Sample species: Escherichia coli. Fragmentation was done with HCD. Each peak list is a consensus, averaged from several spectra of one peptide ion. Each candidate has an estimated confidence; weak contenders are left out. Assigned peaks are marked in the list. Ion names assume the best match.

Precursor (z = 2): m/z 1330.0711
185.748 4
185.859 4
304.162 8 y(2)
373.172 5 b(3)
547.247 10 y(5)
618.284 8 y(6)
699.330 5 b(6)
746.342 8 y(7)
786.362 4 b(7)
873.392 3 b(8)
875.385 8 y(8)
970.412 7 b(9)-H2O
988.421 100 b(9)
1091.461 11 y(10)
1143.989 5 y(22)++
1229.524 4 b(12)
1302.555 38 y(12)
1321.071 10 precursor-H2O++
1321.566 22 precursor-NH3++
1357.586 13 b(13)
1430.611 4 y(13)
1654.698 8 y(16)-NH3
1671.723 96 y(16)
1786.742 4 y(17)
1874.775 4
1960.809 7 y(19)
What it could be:
1. KDEPTQSSDPGSQPNSEEQAGGEER [almost certain, 99%]
Modified residues: none; Chemical formula: C104H163N33O49; Monoisotopic mass: 2658.1277 Da; Taxon: Escherichia coli